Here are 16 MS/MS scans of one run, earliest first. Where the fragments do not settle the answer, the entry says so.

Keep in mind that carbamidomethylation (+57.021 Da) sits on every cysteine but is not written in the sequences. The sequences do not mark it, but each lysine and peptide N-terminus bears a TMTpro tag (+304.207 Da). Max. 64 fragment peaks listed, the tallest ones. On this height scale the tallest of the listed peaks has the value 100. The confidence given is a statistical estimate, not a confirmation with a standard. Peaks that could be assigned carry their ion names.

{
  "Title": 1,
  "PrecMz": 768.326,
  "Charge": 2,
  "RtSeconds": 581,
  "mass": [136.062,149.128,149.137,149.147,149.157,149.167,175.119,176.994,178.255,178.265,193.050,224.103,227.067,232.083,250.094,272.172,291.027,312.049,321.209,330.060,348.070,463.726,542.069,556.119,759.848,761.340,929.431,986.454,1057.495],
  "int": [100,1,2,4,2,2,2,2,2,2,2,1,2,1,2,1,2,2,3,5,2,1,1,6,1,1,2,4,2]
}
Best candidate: no confident match

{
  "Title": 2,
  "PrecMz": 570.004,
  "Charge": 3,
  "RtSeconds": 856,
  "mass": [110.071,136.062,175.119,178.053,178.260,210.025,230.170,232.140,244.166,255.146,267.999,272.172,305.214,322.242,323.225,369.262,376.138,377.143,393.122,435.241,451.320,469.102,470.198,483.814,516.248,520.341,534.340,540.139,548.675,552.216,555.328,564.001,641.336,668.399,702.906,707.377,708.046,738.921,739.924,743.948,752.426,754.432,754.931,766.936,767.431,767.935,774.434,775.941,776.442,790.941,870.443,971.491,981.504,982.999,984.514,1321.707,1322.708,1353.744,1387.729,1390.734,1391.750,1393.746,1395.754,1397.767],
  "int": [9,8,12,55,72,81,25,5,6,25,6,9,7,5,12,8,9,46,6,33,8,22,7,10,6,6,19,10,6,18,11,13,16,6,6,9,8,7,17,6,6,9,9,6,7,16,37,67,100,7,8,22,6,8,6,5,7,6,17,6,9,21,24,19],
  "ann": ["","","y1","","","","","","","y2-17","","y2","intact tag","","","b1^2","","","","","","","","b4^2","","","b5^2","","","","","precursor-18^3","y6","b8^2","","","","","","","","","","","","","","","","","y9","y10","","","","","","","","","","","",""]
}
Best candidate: KTGATPNGTPR
Probability correct: 85%
Next best: nothing close
Calculated monoisotopic mass: 1706.9925 Da

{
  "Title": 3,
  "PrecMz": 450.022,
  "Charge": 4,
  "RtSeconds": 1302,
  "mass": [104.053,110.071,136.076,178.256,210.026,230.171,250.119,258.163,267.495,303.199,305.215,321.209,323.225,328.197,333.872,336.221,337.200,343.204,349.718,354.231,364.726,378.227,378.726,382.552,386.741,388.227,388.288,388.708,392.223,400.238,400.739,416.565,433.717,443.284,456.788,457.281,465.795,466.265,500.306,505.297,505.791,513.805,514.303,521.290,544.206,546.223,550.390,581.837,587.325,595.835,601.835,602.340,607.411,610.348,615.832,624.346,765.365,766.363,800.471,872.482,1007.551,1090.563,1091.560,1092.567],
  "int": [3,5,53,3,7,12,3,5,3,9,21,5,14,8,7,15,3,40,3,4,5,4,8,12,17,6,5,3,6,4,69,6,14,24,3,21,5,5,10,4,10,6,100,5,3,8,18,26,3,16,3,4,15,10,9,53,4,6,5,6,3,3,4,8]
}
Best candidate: unidentified

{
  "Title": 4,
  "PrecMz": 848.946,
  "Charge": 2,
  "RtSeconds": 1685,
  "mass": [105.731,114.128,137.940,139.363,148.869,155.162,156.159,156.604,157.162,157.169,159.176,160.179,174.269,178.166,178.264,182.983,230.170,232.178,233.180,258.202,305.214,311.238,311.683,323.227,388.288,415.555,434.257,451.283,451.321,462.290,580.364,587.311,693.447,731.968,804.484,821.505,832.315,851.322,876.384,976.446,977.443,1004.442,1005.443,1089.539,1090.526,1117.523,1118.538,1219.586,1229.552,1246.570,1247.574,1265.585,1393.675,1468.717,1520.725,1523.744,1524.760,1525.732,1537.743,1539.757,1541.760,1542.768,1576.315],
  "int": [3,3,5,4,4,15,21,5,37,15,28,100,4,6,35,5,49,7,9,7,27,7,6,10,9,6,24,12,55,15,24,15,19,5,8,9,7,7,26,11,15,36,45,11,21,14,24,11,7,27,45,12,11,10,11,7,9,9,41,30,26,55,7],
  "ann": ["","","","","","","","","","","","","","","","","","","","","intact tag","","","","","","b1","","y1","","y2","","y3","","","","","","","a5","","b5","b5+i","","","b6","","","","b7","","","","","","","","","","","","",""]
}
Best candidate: EEYM[Oxidation]MLEK
Probability correct: 35%
Next best: EEYMM[Oxidation]LEK - 15%
These differ only in where the modification sits.

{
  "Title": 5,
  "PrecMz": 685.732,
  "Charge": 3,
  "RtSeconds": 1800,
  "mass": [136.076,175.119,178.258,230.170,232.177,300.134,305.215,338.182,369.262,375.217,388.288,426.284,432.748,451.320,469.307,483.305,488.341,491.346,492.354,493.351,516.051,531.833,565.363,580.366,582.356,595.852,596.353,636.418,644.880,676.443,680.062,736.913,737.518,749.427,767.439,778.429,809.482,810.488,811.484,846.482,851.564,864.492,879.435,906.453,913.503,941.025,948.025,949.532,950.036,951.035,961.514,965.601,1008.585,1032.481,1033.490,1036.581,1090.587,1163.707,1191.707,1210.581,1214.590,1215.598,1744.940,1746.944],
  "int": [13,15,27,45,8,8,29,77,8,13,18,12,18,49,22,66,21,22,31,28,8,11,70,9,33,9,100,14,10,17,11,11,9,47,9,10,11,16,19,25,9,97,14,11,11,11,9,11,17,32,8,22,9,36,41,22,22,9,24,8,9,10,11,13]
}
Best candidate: unassigned

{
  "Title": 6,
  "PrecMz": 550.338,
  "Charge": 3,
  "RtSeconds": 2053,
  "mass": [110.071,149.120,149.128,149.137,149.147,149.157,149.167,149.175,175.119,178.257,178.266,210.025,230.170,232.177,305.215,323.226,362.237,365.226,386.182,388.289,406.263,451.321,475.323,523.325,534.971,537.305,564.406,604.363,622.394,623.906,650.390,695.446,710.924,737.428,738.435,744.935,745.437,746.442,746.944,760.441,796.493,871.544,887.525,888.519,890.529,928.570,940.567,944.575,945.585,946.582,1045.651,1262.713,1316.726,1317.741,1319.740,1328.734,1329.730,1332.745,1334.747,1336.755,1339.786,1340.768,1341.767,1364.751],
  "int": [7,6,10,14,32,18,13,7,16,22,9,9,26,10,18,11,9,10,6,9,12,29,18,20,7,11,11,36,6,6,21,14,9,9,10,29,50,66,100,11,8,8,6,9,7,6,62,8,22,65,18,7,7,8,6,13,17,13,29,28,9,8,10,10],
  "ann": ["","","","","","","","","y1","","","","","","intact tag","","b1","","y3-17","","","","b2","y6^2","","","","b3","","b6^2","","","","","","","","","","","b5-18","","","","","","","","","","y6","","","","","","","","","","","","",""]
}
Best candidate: GLEPLKNNR
Probability correct: 65%
Next best: nothing close

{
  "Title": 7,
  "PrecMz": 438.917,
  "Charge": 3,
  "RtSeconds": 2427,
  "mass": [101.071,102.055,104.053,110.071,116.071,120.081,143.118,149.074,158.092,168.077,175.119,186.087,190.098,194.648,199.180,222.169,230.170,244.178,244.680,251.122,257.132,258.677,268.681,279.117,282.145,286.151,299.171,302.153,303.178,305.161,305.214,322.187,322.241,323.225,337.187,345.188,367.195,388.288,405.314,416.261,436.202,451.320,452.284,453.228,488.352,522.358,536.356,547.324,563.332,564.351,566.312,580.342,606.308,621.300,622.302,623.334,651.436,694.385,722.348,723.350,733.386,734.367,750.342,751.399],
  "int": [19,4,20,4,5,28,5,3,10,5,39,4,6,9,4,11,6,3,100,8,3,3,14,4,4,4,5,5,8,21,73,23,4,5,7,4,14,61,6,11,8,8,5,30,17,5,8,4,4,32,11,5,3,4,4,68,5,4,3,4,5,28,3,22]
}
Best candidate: not identified

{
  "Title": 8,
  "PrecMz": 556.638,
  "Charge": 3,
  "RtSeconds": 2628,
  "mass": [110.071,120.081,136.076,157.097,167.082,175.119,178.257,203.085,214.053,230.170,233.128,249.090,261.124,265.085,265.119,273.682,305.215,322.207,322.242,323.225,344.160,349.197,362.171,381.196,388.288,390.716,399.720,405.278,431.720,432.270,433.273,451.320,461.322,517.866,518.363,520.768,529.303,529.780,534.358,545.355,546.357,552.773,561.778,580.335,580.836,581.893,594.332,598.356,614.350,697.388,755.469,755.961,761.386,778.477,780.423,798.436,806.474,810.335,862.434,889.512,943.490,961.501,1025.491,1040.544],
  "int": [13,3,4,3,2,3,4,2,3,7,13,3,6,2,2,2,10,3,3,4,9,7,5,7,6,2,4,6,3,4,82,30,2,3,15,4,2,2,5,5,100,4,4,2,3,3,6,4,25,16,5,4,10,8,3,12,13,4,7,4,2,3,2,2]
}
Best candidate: unknown

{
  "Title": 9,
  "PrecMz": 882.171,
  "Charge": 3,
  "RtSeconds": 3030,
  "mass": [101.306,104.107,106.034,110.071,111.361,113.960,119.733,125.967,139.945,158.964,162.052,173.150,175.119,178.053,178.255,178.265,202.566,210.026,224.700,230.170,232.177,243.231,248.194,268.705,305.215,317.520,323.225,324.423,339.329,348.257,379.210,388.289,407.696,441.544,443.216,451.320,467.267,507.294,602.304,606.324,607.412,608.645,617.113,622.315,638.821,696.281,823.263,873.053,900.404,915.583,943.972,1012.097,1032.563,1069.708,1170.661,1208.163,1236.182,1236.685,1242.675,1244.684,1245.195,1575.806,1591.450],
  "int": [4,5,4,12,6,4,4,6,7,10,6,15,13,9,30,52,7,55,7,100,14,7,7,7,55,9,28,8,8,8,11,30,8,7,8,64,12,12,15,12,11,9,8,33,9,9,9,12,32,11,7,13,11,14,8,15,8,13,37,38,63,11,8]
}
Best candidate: unidentified

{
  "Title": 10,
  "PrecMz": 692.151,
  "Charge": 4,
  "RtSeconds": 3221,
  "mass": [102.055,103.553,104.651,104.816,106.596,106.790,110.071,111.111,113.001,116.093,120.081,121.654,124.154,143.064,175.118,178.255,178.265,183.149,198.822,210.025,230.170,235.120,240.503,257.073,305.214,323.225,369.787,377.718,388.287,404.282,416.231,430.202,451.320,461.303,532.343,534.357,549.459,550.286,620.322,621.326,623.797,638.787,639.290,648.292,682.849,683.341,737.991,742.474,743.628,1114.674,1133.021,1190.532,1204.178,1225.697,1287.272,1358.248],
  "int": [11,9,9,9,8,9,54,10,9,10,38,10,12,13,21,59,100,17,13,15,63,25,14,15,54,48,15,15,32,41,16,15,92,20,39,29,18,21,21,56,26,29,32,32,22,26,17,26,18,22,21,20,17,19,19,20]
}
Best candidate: not identified

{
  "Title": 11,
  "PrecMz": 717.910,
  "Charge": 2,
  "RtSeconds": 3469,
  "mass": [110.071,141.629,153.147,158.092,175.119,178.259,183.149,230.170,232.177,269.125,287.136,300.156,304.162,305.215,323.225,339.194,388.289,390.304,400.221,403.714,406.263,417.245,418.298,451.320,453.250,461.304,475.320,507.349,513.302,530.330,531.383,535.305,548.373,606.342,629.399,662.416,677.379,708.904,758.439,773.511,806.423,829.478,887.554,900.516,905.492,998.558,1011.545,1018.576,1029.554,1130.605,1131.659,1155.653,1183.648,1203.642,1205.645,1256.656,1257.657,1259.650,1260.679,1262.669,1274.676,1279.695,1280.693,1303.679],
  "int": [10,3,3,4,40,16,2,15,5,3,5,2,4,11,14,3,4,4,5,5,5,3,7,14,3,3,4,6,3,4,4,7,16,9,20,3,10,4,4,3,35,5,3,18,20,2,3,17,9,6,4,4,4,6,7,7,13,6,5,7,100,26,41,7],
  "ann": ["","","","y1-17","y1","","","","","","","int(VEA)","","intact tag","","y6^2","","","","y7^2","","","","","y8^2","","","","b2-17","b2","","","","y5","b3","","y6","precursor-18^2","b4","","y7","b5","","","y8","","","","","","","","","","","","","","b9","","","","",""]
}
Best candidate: QPVEAGARFR
Probability correct: 25%
Next best: nothing close

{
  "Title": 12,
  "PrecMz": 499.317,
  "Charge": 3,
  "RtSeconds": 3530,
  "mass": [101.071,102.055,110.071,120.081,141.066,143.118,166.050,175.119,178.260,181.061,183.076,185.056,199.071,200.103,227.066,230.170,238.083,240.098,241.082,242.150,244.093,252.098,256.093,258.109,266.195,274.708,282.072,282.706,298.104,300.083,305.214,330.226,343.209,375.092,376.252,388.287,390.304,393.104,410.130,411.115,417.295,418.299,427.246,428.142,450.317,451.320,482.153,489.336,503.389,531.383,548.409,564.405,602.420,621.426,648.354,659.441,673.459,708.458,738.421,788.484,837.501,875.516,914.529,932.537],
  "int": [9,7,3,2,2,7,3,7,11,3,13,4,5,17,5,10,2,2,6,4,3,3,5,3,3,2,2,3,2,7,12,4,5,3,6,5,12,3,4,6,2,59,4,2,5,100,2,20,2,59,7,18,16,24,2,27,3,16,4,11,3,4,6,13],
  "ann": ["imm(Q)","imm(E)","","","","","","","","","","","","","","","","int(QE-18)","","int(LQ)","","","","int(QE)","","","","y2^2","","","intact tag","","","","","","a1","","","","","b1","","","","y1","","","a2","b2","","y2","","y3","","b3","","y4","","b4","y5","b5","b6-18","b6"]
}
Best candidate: ILQESGLK
Probability correct: 90%
Next best: nothing close
Calculated monoisotopic mass: 1494.9267 Da

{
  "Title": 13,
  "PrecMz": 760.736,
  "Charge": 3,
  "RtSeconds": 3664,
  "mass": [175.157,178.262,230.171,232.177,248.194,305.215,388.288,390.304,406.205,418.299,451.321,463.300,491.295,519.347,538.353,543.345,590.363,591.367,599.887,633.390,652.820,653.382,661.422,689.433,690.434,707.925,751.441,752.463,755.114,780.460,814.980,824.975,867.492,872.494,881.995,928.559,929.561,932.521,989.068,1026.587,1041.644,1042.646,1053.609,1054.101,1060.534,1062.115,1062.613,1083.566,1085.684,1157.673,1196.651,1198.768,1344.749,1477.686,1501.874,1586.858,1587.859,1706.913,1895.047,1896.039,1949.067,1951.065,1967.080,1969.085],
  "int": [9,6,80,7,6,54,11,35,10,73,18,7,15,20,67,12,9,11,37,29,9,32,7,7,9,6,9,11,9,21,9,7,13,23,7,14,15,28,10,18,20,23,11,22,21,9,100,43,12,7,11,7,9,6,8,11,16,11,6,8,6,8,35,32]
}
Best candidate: no peptide assigned

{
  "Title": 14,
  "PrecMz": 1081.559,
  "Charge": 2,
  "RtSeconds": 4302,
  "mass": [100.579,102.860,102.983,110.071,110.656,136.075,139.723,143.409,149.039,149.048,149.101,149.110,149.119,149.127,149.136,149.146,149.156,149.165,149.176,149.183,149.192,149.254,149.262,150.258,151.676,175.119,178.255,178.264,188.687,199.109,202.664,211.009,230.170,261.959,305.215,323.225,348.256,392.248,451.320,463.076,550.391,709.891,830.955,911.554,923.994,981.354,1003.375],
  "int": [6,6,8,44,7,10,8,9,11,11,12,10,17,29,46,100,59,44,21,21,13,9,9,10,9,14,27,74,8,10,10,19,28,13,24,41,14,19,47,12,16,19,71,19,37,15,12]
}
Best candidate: unknown

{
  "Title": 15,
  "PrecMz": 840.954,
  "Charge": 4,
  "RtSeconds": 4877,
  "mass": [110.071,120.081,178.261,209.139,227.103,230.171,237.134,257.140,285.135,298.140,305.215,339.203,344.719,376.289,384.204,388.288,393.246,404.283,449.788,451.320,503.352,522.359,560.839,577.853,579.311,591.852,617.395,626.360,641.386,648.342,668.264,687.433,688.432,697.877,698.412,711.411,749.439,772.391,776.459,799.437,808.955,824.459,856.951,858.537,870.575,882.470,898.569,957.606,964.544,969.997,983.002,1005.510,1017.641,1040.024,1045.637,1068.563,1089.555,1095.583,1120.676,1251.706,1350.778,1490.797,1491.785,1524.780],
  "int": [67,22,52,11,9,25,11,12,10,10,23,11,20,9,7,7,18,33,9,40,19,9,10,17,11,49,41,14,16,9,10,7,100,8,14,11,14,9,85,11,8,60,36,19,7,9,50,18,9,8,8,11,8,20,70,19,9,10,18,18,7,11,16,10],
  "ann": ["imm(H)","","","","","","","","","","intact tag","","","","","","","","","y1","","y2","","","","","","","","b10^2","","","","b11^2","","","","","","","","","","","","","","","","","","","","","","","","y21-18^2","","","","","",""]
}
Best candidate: AAQHQANQAAVAAQAAAAAATVMTQSTAK
Probability correct: 45%
Next best: ARPPSEHSTEFLNVPDQGVAGMQRK picked at isotope +1 - 5%
Different peptides fit this precursor.

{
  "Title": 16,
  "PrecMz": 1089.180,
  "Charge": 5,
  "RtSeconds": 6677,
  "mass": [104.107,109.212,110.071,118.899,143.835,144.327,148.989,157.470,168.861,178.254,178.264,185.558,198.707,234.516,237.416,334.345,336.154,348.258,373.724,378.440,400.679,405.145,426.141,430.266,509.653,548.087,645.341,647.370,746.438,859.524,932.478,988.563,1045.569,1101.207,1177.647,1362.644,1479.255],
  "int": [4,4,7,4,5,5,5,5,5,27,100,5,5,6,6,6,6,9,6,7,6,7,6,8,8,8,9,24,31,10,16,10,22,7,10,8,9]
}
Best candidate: not identified

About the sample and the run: Sample organism: Mus musculus. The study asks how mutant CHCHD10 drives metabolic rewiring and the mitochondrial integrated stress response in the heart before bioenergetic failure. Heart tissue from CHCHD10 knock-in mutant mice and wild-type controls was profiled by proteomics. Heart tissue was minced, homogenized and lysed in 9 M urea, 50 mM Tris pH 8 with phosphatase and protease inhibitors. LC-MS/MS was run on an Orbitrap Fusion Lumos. Conditions of this sample: material: heart. The digesting enzyme was trypsin. Measured on Orbitrap Fusion Lumos (HCD).